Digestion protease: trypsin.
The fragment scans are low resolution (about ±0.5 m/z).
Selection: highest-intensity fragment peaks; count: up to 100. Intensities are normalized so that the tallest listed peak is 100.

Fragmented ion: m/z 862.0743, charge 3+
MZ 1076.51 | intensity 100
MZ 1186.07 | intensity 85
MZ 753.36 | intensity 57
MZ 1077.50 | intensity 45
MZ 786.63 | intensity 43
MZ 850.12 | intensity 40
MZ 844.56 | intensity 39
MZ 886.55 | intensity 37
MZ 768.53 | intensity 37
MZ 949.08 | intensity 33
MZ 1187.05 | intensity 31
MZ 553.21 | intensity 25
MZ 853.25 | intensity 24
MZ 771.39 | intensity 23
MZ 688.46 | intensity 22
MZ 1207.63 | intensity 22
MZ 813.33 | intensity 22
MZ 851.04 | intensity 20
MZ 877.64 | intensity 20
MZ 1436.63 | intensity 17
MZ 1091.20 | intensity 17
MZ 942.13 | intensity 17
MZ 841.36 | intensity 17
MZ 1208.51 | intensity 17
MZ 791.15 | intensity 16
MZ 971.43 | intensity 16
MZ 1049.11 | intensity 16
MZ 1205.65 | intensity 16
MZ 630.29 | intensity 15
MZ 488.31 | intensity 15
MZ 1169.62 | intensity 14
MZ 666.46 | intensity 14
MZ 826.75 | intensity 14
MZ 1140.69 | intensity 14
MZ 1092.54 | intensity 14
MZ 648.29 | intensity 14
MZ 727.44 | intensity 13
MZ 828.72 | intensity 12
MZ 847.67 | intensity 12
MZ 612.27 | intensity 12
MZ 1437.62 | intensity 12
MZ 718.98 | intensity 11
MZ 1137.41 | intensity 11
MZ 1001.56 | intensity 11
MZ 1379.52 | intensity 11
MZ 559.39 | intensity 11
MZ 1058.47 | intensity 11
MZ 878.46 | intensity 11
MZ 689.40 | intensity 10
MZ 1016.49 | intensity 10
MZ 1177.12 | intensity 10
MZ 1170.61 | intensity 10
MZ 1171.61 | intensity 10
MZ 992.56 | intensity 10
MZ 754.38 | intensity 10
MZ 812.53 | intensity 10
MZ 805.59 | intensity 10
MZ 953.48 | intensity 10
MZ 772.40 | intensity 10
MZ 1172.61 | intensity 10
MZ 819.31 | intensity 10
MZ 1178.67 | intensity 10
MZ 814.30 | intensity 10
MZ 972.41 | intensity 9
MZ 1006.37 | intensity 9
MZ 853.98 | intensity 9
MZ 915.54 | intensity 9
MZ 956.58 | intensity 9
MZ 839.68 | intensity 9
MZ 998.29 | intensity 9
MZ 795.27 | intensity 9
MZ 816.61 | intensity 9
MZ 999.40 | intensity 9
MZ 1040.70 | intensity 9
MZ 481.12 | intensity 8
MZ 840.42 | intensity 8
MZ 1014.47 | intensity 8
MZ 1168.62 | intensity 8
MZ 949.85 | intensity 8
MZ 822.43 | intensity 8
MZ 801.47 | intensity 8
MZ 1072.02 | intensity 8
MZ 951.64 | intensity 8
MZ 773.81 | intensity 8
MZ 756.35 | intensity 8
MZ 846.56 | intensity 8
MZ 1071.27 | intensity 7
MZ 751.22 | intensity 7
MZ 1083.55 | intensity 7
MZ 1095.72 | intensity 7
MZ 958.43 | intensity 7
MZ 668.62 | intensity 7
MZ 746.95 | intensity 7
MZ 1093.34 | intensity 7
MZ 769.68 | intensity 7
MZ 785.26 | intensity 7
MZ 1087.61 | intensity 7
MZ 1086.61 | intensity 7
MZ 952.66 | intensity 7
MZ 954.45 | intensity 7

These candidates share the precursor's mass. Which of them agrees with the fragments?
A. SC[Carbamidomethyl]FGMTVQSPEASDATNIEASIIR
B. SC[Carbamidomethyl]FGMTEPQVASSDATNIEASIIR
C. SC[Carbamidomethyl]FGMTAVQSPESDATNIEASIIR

The answer is B.

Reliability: very strong, 99%
Annotated peaks: y4 (488.31), y5 (559.39), b12^2 (648.29), y6 (688.46), y6 M+1 (689.40), y15^2 (773.81), b7-H2O (795.27), y7 (801.47), b7 (813.33), b7 M+1 (814.30), y17^2 (886.55), y8 (915.54), b18^2 (949.08), y19^2 (1001.56), y9 (1016.49), b20^2 (1049.11), b21-H2O^2 (1083.55), y21-H2O^2 (1086.61), y10 (1087.61), b21^2 (1092.54), y21^2 (1095.72), b10 (1137.41), b23^2 (1205.65)